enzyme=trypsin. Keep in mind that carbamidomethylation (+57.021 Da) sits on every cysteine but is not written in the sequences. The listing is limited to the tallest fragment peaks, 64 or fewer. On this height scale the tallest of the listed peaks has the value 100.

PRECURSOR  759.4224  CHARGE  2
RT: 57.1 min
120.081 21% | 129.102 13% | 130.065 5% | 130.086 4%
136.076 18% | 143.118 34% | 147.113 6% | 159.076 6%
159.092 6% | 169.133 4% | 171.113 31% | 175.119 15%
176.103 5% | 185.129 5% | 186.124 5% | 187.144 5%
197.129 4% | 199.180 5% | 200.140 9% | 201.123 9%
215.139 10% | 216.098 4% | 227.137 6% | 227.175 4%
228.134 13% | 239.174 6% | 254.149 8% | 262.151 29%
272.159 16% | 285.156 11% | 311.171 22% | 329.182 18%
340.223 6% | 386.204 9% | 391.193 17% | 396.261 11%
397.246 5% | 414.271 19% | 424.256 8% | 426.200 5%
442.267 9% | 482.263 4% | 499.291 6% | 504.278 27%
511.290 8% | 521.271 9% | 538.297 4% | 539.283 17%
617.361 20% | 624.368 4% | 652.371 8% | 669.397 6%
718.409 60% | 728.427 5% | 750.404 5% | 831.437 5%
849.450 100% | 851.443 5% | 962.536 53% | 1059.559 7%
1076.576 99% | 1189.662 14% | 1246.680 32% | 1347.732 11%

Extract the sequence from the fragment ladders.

The precursor's neutral mass is 1516.830 Da, given m/z 759.4224 and charge 2+.

Reading the y ions from the C-terminus, with water plus a proton (19.018) as the start:
y1 175.119: +156.101 = R
y2 262.151: +87.032 = S
y3 391.193: +129.042 = E
y4 504.278: +113.085 = L/I
y5 617.361: +113.083 = L/I
y6 718.409: +101.048 = T
y7 849.450: +131.041 = M
y8 962.536: +113.086 = L/I
y9 1076.576: +114.040 = N
y10 1189.662: +113.086 = L/I
y11 1246.680: +57.018 = G
y12 1347.732: +101.052 = T
Whole peptide (MH+) minus the last y ion: 170.11 = a mass that would fit A + V, or G + L/I

The b series goes from the N-terminus, and its starting value is a proton (1.007):
b2 171.113: +170.106 = a mass that would fit A + V, or G + L/I
b3 272.159: +101.046 = T
b4 329.182: +57.023 = G
b5 442.267: +113.085 = L/I
b7 669.397: +227.130 = a mass that would fit A + R, or L/I + N, or Q + V

What the steps support is [gap 170.106]TGLNLMTLLESR; they leave the rest open. Read L as L or I.

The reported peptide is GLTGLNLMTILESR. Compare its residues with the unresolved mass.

The gap of 170.106 is GL, calculated 170.106.
Its calculated mass is 1516.828 Da, and the precursor gives 1516.830.

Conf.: 0.99
Peak identities: 849.450 [y_7], 1076.576 [y_9], 718.409 [y_6], 962.536 [y_8], 143.118 [a_2], 1246.680 [y_11], 171.113 [b_2], 262.151 [y_2], 504.278 [y_4], 311.171 [b_4-18], 617.361 [y_5], 414.271 [a_5], 329.182 [b_4], 391.193 [y_3], 539.283 [b_6-17], 272.159 [b_3], 175.119 [y_1], 1189.662 [y_10], 228.134 [internal LN], 1347.732 [y_12], 285.156 [internal GLN], 215.139 [internal LT], 442.267 [b_5], 386.204 [internal TGLN], 200.140 [internal LN-28], 424.256 [b_5-18], 254.149 [b_3-18], 652.371 [b_7-17], 1059.559 [y_9-17], 669.397 [b_7], 159.076 [internal TG], 199.180 [internal IL-28], 187.144 [internal LT-28], 831.437 [y_7-18], 538.297 [b_6-18], 227.175 [internal IL], 197.129 [internal LT-18]